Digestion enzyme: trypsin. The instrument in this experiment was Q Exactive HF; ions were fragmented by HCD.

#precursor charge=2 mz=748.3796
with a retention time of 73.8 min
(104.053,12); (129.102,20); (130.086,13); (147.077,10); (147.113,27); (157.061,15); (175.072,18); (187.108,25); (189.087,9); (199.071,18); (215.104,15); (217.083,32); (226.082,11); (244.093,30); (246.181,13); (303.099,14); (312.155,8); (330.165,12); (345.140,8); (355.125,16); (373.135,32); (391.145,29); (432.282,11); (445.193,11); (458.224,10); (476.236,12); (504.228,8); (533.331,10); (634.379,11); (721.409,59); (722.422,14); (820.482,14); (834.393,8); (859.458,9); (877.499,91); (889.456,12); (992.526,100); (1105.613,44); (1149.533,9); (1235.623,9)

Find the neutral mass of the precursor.
The expression (m/z − 1.00728) × 2 evaluates to 1494.745 Da.

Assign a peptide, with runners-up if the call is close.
{"SSSELN[+0.9840]GVSTTSVVK": "confident, 99%"}

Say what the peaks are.
992.526  y10
877.499  y9
721.409  y7
1105.613  y11
373.135  b4-H2O
217.083  int. SE
244.093  b3-H2O
391.145  b4
147.113  y1
187.108  int. VS
129.102  y1-H2O
199.071  int. SE-H2O
175.072  b2
157.061  b2-H2O
820.482  y8
130.086  y1-NH3
246.181  y2
476.236  a5
330.165  int. SEL
634.379  y6
445.193  int. SELN[+0.9840]
432.282  y4
533.331  y5
147.077  a2
189.087  int. ST
504.228  b5
312.155  int. SEL-H2O